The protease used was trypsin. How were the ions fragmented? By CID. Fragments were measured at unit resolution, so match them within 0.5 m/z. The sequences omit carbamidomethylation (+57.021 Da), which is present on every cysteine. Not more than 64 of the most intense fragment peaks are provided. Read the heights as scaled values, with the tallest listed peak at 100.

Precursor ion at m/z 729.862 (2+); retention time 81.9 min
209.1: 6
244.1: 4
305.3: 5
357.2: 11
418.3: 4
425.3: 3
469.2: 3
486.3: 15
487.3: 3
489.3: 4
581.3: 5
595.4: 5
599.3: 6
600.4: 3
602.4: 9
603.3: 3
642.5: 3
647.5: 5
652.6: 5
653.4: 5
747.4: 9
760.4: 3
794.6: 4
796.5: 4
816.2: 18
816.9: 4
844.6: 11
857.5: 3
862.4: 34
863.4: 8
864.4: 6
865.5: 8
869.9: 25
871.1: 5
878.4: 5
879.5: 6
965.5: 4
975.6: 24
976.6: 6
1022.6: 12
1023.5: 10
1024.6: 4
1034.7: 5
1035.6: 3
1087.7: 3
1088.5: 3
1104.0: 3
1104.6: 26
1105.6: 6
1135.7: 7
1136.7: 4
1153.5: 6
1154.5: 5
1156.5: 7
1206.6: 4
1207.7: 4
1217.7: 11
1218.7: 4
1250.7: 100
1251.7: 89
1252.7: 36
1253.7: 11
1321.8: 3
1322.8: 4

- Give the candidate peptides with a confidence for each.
  HAPMGSFEINVTR [confident]

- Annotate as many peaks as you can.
  y4 = 489.3, y5 = 602.4, y7 = 878.4, y8 = 965.5, y9 = 1022.6, y10 = 1153.5, y11 = 1250.7, y12 = 1321.8, b2 = 209.1, b6 = 581.3, b8 = 857.5, y10-H2O = 1135.7, y3-H2O or y6-H2O^2 = 357.2, y5 iso1 = 603.3, y9 iso1 = 1023.5, y10 iso1 = 1154.5, y11 iso1 = 1251.7

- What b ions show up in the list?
  b2, b6 and b8.

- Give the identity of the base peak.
  m/z 1250.7: y11, the last 11 residues (PMGSFEINVTR), charge 1+.

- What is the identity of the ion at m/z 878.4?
  Peak at m/z 878.4, assigned y7: the last 7 residues (FEINVTR), charge 1+.